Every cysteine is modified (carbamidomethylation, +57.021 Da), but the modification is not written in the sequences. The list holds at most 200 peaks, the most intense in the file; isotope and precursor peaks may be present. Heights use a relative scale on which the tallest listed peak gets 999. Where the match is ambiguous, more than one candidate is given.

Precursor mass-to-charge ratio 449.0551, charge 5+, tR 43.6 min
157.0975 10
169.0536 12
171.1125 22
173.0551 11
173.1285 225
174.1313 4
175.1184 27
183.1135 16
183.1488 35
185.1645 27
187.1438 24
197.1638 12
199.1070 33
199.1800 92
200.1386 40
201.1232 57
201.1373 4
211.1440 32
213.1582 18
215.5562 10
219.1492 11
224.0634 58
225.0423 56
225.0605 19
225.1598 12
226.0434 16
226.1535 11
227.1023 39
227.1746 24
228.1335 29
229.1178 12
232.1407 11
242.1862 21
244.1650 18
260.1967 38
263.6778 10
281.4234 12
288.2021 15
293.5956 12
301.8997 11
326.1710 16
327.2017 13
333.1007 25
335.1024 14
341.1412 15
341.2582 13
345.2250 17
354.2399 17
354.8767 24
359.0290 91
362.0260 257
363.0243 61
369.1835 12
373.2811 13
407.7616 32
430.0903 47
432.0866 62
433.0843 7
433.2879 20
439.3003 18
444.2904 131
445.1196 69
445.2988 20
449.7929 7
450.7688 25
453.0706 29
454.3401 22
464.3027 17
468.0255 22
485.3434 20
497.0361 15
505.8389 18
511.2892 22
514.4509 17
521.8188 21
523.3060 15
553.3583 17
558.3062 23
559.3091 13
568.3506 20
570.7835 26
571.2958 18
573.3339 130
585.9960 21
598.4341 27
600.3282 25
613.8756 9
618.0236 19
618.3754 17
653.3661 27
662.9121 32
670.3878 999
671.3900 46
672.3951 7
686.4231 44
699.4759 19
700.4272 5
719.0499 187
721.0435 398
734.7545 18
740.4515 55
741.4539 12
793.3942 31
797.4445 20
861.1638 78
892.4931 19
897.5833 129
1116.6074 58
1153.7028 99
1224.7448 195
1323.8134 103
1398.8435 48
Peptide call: SIGDINDKKLDDLKQNAIIK
Estimated probability: 90%
Modifications: none
Chemical formula: C97H169N27O33
Theoretical neutral mass: 2240.2376 Da
Error: +0.7 ppm
Bonds covered: 9 of 19
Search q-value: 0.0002
From protein: F-actin-capping protein subunit beta (CAALFM_C401950WA, Q5AMP9)
Taxon: Candida albicans
Stretches of unproven order: S1-I2, G3-I5, N6-K8, K9-D11, Q15-A17, I19-K20
Interpreted peaks:
260.1967  y2
373.2811  y3
187.1438  y3^2+
686.4231  y6
407.7616  y7^2+
464.3027  y8^2+
521.8188  y9^2+
1398.8435  y12
585.9960  y15^3+
201.1232  b2
242.1862  y2-18
183.1135  b2-18
173.1285  a2
174.1313  a2 iso1

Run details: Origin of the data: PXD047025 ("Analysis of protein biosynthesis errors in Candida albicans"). The biological source of the sample is Candida albicans. Proteolysis: trypsin. Mass spectrometer used: Q Exactive.